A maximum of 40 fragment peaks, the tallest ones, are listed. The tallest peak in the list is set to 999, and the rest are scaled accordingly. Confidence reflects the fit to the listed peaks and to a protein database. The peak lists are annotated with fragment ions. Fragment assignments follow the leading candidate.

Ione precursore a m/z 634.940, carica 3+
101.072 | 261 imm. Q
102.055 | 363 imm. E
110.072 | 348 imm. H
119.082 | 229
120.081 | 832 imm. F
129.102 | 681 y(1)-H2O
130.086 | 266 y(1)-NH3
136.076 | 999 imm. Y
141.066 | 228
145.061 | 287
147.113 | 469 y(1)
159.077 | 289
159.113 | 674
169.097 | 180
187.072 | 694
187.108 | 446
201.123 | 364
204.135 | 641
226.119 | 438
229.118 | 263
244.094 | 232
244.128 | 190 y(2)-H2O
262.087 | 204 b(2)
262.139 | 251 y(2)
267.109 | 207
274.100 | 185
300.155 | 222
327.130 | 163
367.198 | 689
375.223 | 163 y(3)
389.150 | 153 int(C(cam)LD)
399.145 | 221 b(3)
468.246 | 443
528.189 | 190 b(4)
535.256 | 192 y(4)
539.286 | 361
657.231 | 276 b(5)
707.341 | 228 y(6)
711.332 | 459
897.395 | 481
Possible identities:
1) TC(cam)HEEFTQYATC(cam)LDK (0.99)
Elemental formula: C80H119N21O29S2 | Share of listed intensity explained: 43% | Stretches of unproven order: T1-C2, F6-Y9, A10-T11

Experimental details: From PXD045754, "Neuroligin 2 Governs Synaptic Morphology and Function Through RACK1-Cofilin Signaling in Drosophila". Species of origin: Drosophila melanogaster. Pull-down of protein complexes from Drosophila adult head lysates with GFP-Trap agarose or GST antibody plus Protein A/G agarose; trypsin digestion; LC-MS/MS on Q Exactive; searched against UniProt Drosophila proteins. Digestion of the proteins employed trypsin. Recorded with HCD fragmentation (instrument: Q Exactive).